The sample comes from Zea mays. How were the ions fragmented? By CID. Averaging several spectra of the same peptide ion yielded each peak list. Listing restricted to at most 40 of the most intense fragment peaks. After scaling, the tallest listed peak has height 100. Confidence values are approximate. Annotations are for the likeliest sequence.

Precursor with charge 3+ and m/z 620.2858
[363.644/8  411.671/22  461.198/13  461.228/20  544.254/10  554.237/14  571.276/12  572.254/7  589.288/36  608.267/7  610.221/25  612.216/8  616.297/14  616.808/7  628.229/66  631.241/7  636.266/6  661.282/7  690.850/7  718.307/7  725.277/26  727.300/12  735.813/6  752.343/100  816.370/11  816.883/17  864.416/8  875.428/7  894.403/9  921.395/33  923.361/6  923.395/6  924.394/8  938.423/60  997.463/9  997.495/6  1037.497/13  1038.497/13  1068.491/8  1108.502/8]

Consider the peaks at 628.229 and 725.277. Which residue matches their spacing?
Spacing 97.048 -> proline (P), residue mass 97.053.

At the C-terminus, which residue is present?
K (lysine).

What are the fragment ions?
752.343,y6
628.229,b5
938.423,y7
589.288,y5
921.395,b8
725.277,b6
610.221,b5-H2O
411.671,b7++
461.228,y4
616.297,y10++
554.237,b9++
461.198,b8++
1038.497,y8 13C
1037.497,y8
571.276,y5-H2O
572.254,y5-NH3
661.282,b6-CH4SO
616.808,y10++ 13C

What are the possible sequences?
DEHM[+15.9949]VPPVWYQAENK [almost certain, 99%]

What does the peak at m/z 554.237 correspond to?
Ion: b9++. m/z: 554.237. Corresponds to the first 9 residues (DEHMVPPVW), charge 2+.

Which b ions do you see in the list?
b5, b6, b7, b8 and b9.

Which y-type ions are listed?
y4, y5, y6, y7, y8 and y10.

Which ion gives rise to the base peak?
The identity of the m/z 752.343 peak is y6: the last 6 residues (YQAENK), charge 1+.